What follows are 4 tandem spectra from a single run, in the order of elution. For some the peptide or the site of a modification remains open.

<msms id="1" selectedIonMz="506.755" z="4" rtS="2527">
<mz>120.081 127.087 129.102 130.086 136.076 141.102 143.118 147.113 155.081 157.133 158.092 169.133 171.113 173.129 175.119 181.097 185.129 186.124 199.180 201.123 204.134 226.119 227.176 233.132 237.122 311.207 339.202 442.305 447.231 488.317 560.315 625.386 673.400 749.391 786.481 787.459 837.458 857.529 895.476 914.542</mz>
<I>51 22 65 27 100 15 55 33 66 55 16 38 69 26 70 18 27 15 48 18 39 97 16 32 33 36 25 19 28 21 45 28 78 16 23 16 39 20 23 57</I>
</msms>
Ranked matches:
- VALLSGGGSGHEPM(ox)HAGFVGK	60%
Fragment matches:
* 147.113 = y1+
* 204.134 = y2+
* 171.113 = b2+
* 129.102 = y1-H2O+
* 130.086 = y1-NH3+
* 186.124 = y2-H2O+
* 895.476 = y9-CH4SO+
* 143.118 = a2+
* 120.081 = Imm-F

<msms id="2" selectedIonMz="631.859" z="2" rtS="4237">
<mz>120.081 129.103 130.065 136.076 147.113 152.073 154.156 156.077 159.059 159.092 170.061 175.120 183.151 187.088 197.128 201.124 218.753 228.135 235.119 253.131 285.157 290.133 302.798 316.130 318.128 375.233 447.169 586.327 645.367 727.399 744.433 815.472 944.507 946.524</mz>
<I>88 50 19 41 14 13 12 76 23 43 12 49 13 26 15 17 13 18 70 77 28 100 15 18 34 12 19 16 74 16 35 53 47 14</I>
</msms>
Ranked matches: unknown

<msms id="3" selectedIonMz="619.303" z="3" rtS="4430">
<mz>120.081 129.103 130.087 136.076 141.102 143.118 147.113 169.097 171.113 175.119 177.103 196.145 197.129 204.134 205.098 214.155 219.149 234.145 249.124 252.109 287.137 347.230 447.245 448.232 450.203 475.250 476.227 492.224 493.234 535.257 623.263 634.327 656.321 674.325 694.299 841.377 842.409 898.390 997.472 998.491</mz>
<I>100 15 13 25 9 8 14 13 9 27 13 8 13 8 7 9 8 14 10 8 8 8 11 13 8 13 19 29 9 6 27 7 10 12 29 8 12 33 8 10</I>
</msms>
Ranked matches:
- QLGGHPTPAVGFAMGMER	90%
Modified residues: none | Calculated mass: 1854.8869 Da | From protein: Histidine--tRNA ligase (hisS, B4EZT2) | Organism: Proteus mirabilis
Fragment matches:
* 175.119 = y1+
* 492.224 = y4+
* 623.263 = y5+
* 694.299 = y6+
* 841.377 = y7+
* 898.390 = y8+
* 997.472 = y9+
* 287.137 = y2-NH3+
* 476.227 = b5-NH3+
* 674.325 = b7-NH3+
* 842.409 = b9-NH3+
* 214.155 = a2+
* 141.102 = PA-CO internal
* 143.118 = LG-CO internal
* 169.097 = PA internal
* 171.113 = LG internal
* 177.103 = GF-CO internal
* 205.098 = GF internal
* 252.109 = GGH internal
* 120.081 = Imm-F

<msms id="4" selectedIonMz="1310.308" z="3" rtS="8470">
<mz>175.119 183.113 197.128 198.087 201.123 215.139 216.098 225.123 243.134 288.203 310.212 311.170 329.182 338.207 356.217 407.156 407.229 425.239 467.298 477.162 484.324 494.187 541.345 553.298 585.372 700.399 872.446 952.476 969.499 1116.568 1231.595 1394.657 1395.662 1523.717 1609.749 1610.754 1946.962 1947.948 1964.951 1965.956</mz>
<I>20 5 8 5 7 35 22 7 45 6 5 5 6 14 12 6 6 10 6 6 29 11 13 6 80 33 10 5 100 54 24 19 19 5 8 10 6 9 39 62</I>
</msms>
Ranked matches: no reliable match

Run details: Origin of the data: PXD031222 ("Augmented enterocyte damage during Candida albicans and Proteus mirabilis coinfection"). The study covers Candida albicans and Proteus mirabilis HI4320. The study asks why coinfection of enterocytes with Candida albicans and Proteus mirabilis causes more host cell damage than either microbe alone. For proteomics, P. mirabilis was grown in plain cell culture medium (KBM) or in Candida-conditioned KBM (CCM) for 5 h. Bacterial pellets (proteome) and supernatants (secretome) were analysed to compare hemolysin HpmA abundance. The enzyme used for digestion was trypsin. Instrument used: Q Exactive HF.